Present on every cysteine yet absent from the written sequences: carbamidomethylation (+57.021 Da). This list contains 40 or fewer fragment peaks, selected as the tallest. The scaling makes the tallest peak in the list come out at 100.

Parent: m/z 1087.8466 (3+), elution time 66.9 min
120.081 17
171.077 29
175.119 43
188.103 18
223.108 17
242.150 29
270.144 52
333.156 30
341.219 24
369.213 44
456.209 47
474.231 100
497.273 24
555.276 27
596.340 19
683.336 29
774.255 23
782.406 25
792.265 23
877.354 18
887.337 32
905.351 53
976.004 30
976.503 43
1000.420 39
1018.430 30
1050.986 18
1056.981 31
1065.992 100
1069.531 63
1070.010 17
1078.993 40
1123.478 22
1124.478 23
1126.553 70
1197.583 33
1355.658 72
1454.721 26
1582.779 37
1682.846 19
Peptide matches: {"GP(ox)SGP(ox)P(ox)GP(ox)DGNKGEP(ox)GVVGAVGTAGPSGPSGLP(ox)GER": "35%"}
Labelled peaks:
| m/z | ion |
|---|---|
| 175.119 | y1+ +R |
| 474.231 | y4+ +P(ox)GE |
| 1069.531 | y11+ |
| 1126.553 | y12+ +G |
| 1197.583 | y13+ +A |
| 1355.658 | y15+ +GT |
| 1454.721 | y16+ +V |
| 1582.779 | y18+ +GA |
| 976.004 | y22++ |
| 171.077 | b2+ +GP(ox) |
| 270.144 | internal P(ox)GV |
| 369.213 | internal P(ox)GVV |
| 497.273 | internal P(ox)GVVGA |
| 976.503 | y22++ isotope |

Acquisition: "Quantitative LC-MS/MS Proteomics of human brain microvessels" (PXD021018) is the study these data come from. The sample was obtained from Homo sapiens. Sample details: material: brain microvessels; extract: tryptic peptides (FASP). The protease used was trypsin. How were the spectra acquired? On Q Exactive HF, using HCD.